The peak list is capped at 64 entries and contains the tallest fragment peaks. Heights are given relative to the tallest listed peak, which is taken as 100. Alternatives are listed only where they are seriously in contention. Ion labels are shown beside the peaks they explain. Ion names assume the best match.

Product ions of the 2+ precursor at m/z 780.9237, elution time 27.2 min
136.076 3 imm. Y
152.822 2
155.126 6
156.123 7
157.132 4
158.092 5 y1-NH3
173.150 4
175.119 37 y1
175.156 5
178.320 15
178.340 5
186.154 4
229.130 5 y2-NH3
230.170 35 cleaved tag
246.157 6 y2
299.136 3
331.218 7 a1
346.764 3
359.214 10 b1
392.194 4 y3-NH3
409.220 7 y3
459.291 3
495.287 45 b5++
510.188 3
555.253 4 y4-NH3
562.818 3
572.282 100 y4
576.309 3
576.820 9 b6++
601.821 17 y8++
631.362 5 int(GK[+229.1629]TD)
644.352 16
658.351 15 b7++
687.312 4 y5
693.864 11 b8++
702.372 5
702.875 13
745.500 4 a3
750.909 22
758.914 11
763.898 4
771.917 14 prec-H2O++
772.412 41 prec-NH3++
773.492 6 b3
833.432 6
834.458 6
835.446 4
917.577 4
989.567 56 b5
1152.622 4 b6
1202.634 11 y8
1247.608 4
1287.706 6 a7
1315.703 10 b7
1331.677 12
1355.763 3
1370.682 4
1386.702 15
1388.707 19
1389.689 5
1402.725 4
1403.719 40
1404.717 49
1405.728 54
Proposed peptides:
1. [+229.1629]-EGK[+229.1629]TDYYAR: 99%
Modified residues: a TMT 6/10/11-plex tag on the N-terminus and a TMT 6/10/11-plex tag on K3
Elemental formula: C64[13C]8H111N15[15N]2O21
Calculated monoisotopic mass: 1559.8350 Da
Share of listed intensity explained: 57%
Bond coverage: 7 of 8
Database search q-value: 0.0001
Species: Homo sapiens
Observed mass: 1559.833 Da
Order not fixed by the main ion series: G2-K3

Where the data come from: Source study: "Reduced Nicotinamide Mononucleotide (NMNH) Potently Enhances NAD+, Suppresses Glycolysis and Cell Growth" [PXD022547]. Sample species: Homo sapiens. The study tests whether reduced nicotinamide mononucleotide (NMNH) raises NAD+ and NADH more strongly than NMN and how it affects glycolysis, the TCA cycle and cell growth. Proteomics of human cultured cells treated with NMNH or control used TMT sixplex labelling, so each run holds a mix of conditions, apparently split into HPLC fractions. The digestion used trypsin. Instrument and fragmentation method: Orbitrap Fusion Lumos, HCD.